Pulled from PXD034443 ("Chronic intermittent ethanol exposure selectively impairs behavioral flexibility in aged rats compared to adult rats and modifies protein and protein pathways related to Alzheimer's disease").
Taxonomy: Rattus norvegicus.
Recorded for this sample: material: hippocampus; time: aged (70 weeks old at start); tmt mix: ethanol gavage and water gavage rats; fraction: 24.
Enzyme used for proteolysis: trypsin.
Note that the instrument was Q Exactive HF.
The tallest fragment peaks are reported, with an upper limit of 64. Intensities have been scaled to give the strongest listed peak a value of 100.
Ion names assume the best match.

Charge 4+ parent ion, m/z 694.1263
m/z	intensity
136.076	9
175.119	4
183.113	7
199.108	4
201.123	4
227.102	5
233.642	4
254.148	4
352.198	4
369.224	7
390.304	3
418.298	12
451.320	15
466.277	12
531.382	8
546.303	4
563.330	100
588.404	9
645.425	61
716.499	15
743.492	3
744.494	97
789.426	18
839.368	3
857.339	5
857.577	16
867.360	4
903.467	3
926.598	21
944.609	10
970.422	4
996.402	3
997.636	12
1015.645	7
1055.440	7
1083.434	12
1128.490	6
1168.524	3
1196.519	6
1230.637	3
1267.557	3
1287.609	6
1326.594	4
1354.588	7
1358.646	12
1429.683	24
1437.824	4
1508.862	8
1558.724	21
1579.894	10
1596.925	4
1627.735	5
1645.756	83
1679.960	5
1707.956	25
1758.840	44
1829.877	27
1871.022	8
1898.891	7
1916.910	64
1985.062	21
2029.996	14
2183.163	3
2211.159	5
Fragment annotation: 175.119 y1 +R | 369.224 y3 +PP | 466.277 y4 +P | 233.642 y4²⁺ | 563.330 y5 +P | 789.426 y7 +PE | 903.467 y8 +N | 1558.724 y14 | 1645.756 y15 +S | 1758.840 y16 +I | 1829.877 y17 +A | 1916.910 y18 +S | 2029.996 y19 +I | 418.298 b1 +(tmtpro)-I | 531.382 b2 +L | 588.404 b3 +G | 645.425 b4 +G | 744.494 b5 +V | 857.577 b6 +I | 944.609 b7 +S | 1015.645 b8 +A | 1437.824 b12 | 1508.862 b13 +A | 1579.894 b14 +A | 1707.956 b15 +Q | 1871.022 b16 +Y | 1985.062 b17 +N | 2211.159 b19 +PE | 352.198 y3-NH3 | 546.303 y5-NH3 | 1627.735 y15-H2O | 1898.891 y18-H2O | 926.598 b7-H2O | 997.636 b8-H2O | 390.304 a1 | 716.499 a5 | 1679.960 a15 | 2183.163 a19 | 183.113 IS-H2O internal | 199.108 PE-CO internal | 201.123 IS internal | 227.102 PE internal | 136.076 imm. Y
Top candidate: (tmtpro)-ILGGVISAISEAAAQYNPEPPPPR and a sodium ion in place of a proton (+21.982 Da), position not fixed by the fragments
Reliability: strong
Observed mass: 2772.476 Da